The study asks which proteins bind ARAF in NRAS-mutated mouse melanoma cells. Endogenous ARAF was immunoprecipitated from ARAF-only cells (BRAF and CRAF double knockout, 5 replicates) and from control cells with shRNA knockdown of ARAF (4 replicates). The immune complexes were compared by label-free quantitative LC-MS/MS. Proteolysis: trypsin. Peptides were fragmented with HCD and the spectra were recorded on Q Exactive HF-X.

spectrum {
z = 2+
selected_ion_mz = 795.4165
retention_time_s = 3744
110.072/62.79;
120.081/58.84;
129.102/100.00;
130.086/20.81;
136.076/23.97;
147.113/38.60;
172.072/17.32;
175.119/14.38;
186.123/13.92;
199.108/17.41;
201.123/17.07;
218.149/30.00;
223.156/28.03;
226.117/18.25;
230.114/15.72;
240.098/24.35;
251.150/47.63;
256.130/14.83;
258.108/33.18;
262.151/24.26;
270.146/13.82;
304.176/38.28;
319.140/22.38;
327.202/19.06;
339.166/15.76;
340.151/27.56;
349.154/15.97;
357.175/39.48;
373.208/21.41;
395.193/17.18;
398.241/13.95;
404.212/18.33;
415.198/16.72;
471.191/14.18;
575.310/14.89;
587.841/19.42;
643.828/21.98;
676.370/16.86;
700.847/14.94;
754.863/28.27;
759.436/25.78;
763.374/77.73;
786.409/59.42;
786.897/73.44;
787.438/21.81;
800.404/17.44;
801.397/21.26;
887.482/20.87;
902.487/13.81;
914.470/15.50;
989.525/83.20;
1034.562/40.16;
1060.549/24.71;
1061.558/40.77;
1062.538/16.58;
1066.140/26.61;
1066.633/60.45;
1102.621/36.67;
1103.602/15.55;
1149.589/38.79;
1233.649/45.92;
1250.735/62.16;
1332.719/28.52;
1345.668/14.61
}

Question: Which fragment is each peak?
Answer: 129.102 -> y1-H2O; 130.086 -> y1-NH3; 147.113 -> y1; 230.114 -> a2; 240.098 -> b2-H2O; 258.108 -> b2; 339.166 -> b3-H2O; 340.151 -> b3-NH3; 357.175 -> b3; 471.191 -> b4-NH3; 786.409 -> prec-H2O(2+); 786.897 -> prec-NH3(2+); 902.487 -> y7; 989.525 -> y8; 1233.649 -> y10; 1332.719 -> y11

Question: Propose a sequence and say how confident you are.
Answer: QEVMISDLEERLK
Confidence in the match: confident

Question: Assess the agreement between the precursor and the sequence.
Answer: From the calculated m/z, 795.4138, an error of +3.4 ppm follows.

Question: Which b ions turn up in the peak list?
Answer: b2 and b3.

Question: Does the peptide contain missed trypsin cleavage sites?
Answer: 1 left uncut: after R11.